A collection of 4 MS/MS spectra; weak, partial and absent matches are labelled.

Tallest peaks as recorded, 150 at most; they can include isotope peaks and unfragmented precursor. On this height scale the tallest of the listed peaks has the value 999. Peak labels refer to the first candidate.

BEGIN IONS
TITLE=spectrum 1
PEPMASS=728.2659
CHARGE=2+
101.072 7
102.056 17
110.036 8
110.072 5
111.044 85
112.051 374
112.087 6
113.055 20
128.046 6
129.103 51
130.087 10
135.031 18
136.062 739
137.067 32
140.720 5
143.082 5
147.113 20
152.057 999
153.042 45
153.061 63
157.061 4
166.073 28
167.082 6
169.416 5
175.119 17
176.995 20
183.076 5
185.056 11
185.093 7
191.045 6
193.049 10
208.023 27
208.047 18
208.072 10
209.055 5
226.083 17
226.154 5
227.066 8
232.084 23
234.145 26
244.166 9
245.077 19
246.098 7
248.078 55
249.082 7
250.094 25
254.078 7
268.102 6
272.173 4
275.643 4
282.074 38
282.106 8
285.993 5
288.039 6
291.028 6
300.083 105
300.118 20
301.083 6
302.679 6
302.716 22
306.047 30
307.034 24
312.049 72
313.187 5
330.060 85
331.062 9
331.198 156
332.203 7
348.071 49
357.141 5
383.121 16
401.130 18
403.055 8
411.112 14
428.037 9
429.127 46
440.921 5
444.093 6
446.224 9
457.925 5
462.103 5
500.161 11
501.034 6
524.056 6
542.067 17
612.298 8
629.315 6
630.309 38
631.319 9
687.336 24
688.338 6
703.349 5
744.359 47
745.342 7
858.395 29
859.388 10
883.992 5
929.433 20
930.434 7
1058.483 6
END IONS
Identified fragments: 147.113 y(1), 234.145 y(2), 331.198 y(3), 446.224 y(4), 630.309 y(6), 687.336 y(7), 744.359 y(8), 858.395 y(9), 929.433 y(10), 1058.483 y(11), 129.103 y(1)-H2O, 130.087 y(1)-NH3, 313.187 y(3)-H2O, 612.298 y(6)-H2O, 185.056 b(2)-H3PO4, 300.083 b(3)-H3PO4, 429.127 b(4)-H3PO4, 500.161 b(5)-H3PO4, 102.056 E immonium, 301.083 b(3)-H3PO4 iso1, 332.203 y(3) iso1, 688.338 y(7) iso1, 930.434 y(10) iso1
Call: S[+79.9663]DDEANGGPSDPSK
P(correct): 0.90
Other possibilities: none in contention
PTMs: phosphorylation on S1 | Precursor mass error: -1.8 ppm | Bond coverage: 10 of 13 | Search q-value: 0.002 | From protein: FK506-binding protein 4 (fkr-4, Q7SCN0) | Position in protein: 90-103 | Species: Neurospora crassa

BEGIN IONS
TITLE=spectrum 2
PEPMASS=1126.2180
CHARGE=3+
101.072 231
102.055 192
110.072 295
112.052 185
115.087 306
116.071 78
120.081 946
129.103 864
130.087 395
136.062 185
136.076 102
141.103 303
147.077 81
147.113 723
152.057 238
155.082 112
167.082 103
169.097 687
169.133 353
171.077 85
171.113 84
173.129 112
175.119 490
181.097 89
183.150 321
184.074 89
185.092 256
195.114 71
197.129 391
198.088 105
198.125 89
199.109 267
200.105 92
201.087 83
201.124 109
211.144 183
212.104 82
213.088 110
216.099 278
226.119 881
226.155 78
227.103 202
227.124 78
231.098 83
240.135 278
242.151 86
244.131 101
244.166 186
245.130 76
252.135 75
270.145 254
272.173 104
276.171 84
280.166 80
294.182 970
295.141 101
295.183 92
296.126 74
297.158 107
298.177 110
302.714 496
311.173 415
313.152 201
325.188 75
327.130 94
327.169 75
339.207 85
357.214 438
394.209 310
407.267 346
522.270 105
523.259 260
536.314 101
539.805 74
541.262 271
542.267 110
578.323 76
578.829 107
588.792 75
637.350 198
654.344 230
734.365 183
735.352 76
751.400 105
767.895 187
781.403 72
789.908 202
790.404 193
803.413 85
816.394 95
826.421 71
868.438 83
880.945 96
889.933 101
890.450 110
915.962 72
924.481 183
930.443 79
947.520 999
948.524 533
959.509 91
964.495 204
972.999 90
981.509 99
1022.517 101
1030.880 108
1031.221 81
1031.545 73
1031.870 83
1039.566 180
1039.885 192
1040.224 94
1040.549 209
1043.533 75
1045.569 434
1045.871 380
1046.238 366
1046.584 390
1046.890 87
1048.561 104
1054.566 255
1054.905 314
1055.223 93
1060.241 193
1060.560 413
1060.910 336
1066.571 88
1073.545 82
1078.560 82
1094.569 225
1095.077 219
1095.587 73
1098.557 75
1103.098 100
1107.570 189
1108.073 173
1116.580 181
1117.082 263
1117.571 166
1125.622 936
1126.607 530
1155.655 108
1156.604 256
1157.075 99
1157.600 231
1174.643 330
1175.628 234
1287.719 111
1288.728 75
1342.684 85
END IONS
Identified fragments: 147.113 y(1), 294.182 y(2), 407.267 y(3), 536.314 y(4), 637.350 y(5), 751.400 y(6), 947.520 y(8), 1174.643 y(11), 1287.719 y(12), 129.103 y(1)-H2O, 130.087 y(1)-NH3, 276.171 y(2)-H2O, 734.365 y(6)-NH3, 578.829 y(11)-H2O++, 270.145 b(3)-H3PO4, 242.151 int LGA, 280.166 int SLP-H2O, 295.141 int PQS-H2O, 298.177 int SLP, 311.173 int PVN, 313.152 int PQS, 325.188 int GAVP, 541.262 int PVNTE, 654.344 int PVNTEL, 101.072 Q immonium, 102.055 E immonium, 120.081 F immonium, 295.183 y(2) iso1, 542.267 int PVNTE iso1, 948.524 y(8) iso1, 1288.728 y(12) iso1
Call: S[+79.9663]SLPQST[+79.9663]PGRTSRGTTAELLGAVPVNTELFK at M+2
P(correct): 0.35
Other possibilities: S[+79.9663]SLPQS[+79.9663]TPGRTSRGTTAELLGAVPVNTELFK at M+2 0.15; S[+79.9663]SLPQSTPGRTS[+79.9663]RGTTAELLGAVPVNTELFK at M+2 0.10; S[+79.9663]SLPQSTPGRTSRGTT[+79.9663]AELLGAVPVNTELFK at M+2 0.10
Localization is not certain.

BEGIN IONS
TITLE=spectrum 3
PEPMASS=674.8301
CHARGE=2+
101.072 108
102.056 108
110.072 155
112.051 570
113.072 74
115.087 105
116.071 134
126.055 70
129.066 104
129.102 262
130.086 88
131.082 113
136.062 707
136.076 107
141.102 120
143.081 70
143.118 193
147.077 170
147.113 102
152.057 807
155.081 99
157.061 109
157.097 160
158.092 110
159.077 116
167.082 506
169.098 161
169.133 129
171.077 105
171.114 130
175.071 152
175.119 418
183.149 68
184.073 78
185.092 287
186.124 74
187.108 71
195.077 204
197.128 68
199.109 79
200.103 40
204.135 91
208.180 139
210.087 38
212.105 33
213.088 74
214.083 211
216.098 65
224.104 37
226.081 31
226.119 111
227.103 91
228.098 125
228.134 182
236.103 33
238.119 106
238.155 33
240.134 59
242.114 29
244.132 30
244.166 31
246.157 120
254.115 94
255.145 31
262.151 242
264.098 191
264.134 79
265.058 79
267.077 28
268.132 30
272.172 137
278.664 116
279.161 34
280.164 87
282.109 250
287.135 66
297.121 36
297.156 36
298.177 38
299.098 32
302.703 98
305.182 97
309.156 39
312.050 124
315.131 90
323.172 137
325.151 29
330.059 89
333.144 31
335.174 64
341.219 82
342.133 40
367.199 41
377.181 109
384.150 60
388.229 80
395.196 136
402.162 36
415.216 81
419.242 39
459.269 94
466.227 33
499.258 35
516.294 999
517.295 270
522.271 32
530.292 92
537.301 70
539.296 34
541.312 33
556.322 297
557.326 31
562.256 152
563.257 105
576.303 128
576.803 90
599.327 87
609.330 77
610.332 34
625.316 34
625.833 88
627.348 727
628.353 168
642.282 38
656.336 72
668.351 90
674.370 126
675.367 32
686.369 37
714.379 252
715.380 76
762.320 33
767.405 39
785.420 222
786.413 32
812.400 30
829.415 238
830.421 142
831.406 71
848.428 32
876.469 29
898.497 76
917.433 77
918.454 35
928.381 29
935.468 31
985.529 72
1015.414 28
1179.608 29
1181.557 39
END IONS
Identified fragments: 147.113 y(1), 204.135 y(2), 305.182 y(3), 530.292 y(5), 627.348 y(6), 714.379 y(7), 785.420 y(8), 898.497 y(9), 985.529 y(10), 267.077 b(2), 129.102 y(1)-H2O, 130.086 y(1)-NH3, 186.124 y(2)-H2O, 187.108 y(2)-NH3, 609.330 y(6)-H2O, 767.405 y(8)-H2O, 576.303 y(12)-H3PO4++, 169.098 b(2)-H3PO4, 537.301 b(6)-H3PO4, 625.833 precursor-H3PO4++, 101.072 Q immonium, 576.803 y(12)-H3PO4++ iso1, 610.332 y(6)-H2O iso1, 628.353 y(6) iso1, 715.380 y(7) iso1
Call: VS[+79.9663]PSLASPPQTGK
P(correct): 0.95
Other possibilities: none in contention
PTMs: phosphorylation on S2 | Precursor mass error: +1.6 ppm | Bond coverage: 10 of 12 | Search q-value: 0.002 | From protein: Uncharacterized protein (NCU03035, Q7SDH3) | Position in protein: 101-113 | Species: Neurospora crassa

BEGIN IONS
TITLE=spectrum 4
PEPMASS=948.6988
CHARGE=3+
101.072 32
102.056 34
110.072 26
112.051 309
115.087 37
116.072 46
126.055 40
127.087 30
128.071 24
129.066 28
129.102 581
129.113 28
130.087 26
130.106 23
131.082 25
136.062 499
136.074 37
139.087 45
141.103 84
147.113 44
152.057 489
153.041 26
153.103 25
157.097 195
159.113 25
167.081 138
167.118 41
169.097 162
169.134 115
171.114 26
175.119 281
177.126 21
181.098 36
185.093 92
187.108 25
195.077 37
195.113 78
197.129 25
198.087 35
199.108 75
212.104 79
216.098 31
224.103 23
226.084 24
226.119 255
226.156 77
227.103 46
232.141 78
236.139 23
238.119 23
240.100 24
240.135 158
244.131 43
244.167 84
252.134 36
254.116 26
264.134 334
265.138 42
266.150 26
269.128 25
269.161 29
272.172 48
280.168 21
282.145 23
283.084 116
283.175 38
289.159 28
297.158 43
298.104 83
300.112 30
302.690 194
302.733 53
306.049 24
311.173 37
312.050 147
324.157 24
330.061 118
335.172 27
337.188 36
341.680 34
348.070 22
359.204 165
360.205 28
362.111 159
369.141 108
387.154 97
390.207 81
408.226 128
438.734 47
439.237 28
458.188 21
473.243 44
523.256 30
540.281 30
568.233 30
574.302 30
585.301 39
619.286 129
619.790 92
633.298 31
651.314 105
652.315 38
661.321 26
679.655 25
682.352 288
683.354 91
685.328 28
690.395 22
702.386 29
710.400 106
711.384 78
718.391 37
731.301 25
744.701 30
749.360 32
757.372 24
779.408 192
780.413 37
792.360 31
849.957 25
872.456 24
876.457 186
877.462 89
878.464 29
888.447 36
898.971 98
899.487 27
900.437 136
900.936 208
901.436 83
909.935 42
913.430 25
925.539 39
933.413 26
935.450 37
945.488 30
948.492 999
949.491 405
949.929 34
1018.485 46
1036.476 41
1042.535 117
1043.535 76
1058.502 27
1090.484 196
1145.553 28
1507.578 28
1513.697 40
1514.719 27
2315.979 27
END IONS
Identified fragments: 175.119 y(1), 359.204 y(3), 585.301 y(5), 682.352 y(6), 341.680 y(6)++, 779.408 y(7), 390.207 y(7)++, 876.457 y(8), 438.734 y(8)++, 619.286 y(11)++, 187.108 b(2), 568.233 b(5), 731.301 b(6), 945.488 y(9)-H3PO4, 473.243 y(9)-H3PO4++, 1042.535 y(10)-H3PO4, 169.097 b(2)-H2O, 1507.578 b(13)-H3PO4, 159.113 a(2), 324.157 int EPP, 362.111 int PPS[+79.9663], 101.072 Q immonium, 102.056 E immonium, 110.072 H immonium, 129.113 R immonium, 136.074 Y immonium, 360.205 y(3) iso1, 439.237 y(8)++ iso1, 619.790 y(11)++ iso1, 683.354 y(6) iso1, 780.413 y(7) iso1, 877.462 y(8) iso1, 878.464 y(8) iso2, 1043.535 y(10)-H3PO4 iso1
Call: SVEHDYYDDGQS[+79.9663]EPPS[+79.9663]PPPPEPSR at M+2
P(correct): 0.40
Other possibilities: SVEHDYY[+79.9663]DDGQSEPPS[+79.9663]PPPPEPSR at M+2 0.15; SVEHDYY[+79.9663]DDGQ[+0.9840]SEPPS[+79.9663]PPPPEPSR at M+1 0.15; SVEHDY[+79.9663]YDDGQSEPPS[+79.9663]PPPPEPSR at M+2 0.15
From protein: DUF1339 domain-containing protein (NCU11228, A7UW37) | Position in protein: 74-97 | Species: Neurospora crassa

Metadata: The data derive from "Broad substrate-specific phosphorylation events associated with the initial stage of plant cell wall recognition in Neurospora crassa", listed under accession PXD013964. Source organism: Neurospora crassa. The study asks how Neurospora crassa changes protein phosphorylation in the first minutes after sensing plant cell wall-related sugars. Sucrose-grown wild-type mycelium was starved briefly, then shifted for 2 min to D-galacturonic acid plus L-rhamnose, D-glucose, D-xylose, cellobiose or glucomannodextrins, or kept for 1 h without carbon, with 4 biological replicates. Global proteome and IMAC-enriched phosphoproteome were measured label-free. The proteins had been digested by trypsin. The instrument in this experiment was Q Exactive.